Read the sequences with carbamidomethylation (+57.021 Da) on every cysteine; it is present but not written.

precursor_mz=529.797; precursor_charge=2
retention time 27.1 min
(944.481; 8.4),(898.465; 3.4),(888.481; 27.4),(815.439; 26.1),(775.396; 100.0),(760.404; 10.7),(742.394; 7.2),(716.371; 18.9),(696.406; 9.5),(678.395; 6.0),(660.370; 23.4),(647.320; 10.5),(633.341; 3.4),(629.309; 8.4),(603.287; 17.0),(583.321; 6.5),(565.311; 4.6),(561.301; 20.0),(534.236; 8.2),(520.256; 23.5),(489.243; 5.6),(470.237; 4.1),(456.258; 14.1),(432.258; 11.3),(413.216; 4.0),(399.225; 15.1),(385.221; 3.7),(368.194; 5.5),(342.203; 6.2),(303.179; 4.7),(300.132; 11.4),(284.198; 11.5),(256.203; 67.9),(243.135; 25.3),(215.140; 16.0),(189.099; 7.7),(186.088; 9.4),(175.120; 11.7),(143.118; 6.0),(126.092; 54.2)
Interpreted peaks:
- y6, 775.396
- a2, 256.203
- immonium K(ac)-NH3, 126.092
- y7, 888.481
- y5, 660.370
- y4, 561.301
- b3, 399.225
- y1, 175.120
- b2, 284.198
- y3, 432.258
- a1, 143.118
Best match: K[Acetyl]LDVESK[Acetyl]R
Reliability: 0.90
Other candidates: none
Elemental formula: C45H79N13O16 | Intensity explained: 55% | Bonds covered: 6 of 7 | Taxon: Saccharomyces cerevisiae | Measured neutral mass: 1057.579 Da | Stretches of unproven order: S6-K7

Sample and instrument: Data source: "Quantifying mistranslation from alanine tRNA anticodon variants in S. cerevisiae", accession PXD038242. Sample source (organism): Saccharomyces cerevisiae. Recorded for this sample: material: cells; medium: medium lacking leucine and uracil. Protease used: trypsin. Fragment spectra were generated by HCD and measured on Orbitrap Eclipse.